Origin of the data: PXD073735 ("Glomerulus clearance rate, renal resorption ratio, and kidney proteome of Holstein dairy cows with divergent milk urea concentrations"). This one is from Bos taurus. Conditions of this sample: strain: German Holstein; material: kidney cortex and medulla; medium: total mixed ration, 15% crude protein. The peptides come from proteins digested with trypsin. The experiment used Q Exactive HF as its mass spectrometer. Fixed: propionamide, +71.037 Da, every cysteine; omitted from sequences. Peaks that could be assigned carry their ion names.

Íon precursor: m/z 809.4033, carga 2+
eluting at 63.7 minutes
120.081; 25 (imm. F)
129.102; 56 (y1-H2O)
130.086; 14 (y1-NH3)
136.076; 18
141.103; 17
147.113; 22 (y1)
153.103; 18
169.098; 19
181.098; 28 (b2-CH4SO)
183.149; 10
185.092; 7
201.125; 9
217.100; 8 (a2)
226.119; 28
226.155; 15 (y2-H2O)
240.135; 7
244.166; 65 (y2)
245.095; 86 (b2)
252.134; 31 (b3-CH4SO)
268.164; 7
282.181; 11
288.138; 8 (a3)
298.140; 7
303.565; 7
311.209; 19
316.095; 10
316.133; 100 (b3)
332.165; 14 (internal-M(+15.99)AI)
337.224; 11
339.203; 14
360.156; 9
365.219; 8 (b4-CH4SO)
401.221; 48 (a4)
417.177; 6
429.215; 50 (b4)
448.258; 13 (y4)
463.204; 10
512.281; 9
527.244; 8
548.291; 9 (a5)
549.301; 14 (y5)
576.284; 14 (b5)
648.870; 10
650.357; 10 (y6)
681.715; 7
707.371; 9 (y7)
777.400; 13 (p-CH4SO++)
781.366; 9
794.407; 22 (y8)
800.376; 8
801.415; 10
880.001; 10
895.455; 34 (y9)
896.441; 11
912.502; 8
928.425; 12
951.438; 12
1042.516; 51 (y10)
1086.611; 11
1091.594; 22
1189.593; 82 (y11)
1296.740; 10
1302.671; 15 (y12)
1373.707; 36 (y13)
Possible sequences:
  PM(+15.99)AIFFTSGTTGFPK 0.95
Modified residues: oxidation on M2 | Chemical formula: C76H112N16O21S | Theoretical neutral mass: 1616.7909 Da | Share of listed intensity explained: 69% | Backbone bonds with an ion: 12 of 14 | Protein's organism: Bos taurus | Measured neutral mass: 1616.792 Da | Termini: one end was not made by the enzyme